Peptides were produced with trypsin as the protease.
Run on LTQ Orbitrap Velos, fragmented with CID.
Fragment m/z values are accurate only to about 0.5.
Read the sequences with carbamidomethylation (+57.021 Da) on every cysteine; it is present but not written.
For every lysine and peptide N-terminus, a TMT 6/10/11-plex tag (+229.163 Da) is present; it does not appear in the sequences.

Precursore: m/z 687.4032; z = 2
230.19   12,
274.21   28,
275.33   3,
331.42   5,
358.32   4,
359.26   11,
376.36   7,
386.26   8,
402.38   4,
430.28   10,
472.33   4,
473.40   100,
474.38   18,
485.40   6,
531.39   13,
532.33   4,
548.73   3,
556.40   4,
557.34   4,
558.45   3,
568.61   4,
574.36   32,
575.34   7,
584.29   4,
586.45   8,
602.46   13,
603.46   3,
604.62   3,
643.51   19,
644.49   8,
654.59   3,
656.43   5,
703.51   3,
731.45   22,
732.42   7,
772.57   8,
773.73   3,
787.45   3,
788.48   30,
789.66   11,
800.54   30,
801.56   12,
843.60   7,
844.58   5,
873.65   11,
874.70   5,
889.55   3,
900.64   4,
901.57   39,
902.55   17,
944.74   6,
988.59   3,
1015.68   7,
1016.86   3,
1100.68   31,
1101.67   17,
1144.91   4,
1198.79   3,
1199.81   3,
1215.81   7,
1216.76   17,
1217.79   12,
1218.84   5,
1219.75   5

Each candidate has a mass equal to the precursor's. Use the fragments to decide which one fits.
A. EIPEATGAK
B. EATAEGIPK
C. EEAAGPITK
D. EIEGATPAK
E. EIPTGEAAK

Candidate B.

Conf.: 99%
Peak labels:
- y1 +K, 376.36
- y2 +P, 473.40
- y3 +I, 586.45
- y4 +G, 643.51
- y5 +E, 772.57
- y6 +A, 843.60
- y7 +T, 944.74
- y8 +A, 1015.68
- b1 +E, 359.26
- b2 +A, 430.28
- b3 +T, 531.39
- b4 +A, 602.46
- b5 +E, 731.45
- b6 +G, 788.48
- b7 +I, 901.57
- y1-H2O, 358.32
- a1, 331.42
- a2, 402.38
- a5, 703.51
- a7, 873.65
- y2 iso1, 474.38
- b3 iso1, 532.33
- b4 iso1, 603.46
- y4 iso1, 644.49
- b5 iso1, 732.42
- y5 iso1, 773.73
- b6 iso1, 789.66
- y6 iso1, 844.58
- b7 iso1, 902.55
- y8 iso1, 1016.86